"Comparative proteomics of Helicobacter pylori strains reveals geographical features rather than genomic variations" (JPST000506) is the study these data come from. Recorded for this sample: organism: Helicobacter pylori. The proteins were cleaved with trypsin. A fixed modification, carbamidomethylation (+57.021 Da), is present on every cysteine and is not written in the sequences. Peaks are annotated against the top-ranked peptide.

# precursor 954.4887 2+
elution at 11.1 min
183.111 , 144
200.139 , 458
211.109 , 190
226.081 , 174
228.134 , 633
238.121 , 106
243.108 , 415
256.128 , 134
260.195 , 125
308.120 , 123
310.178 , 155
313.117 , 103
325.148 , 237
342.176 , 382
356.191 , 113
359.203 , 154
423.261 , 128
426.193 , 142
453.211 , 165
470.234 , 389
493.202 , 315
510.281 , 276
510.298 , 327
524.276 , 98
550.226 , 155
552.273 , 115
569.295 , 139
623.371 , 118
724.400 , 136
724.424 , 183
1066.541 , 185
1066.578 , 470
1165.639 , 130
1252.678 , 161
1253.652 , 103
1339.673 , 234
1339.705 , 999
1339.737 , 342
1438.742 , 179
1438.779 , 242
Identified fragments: 260.195: y2 +LK | 423.261: y3 +Y | 510.298: y4 +S | 623.371: y5 +I | 724.424: y6 +T | 1066.578: y9 +IND | 1165.639: y10 +V | 1252.678: y11 +S | 1339.705: y12 +S | 1438.779: y13 +V | 228.134: b2 +NL | 342.176: b3 +N | 470.234: b4 +Q | 569.295: b5 +V | 211.109: b2-NH3 | 325.148: b3-NH3 | 453.211: b4-NH3 | 552.273: b5-NH3 | 200.139: a2 | 243.108: int(NQ) | 356.191: int(LNQ)
What it could be:
1) NLNQVSSVINDTISYLK (confidence 0.90)
Modified residues: none | Elemental formula: C83H138N22O29 | Calculated mass: 1907.0000 Da | Error: -19.5 ppm | Matched intensity: 65% | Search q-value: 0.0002 | Neutral mass: 1906.963 Da | Order not shown by the fragments: N1-L2, I9-D11, L16-K17